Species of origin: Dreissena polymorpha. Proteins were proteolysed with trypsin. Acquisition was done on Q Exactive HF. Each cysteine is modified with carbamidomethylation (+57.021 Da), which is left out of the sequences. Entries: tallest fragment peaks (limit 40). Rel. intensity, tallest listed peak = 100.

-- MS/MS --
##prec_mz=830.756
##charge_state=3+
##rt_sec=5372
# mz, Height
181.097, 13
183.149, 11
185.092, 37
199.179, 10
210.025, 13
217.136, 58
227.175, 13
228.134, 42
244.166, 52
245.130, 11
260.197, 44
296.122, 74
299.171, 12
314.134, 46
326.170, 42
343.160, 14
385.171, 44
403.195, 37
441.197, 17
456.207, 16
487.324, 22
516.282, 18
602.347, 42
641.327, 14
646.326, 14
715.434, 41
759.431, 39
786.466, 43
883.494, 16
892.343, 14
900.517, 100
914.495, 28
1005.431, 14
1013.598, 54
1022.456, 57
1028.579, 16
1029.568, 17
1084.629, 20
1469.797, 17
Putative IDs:
#1 MIGNYESNLPSEAALNALDNILK - 90%
PTMs: none
Monoisotopic mass: 2489.2472 Da
Bonds covered: 10 of 22
Species: Dreissena polymorpha
Observed mass: 2489.246 Da
Peptide ends: one end was not made by the enzyme
Stretches of unproven order: M1-I2, G3-L9, P10-A13, N20-I21, L22-K23
Matched peaks: 185.092 internal PS; 199.179 internal IL-CO; 217.136 a(2); 227.175 internal IL; 228.134 internal NL; 244.166 y(4)++; 245.130 b(2); 260.197 y(2); 296.122 internal PSE-H2O; 299.171 internal ALN; 314.134 internal PSE; 343.160 internal LDN; 385.171 internal PSEA; 456.207 internal PSEAA; 487.324 y(4); 602.347 y(5); 715.434 y(6); 786.466 y(7); 883.494 y(8)-NH3; 892.343 b(8)-NH3; 900.517 y(8); 1005.431 b(9)-NH3; 1013.598 y(9); 1022.456 b(9); 1084.629 y(10)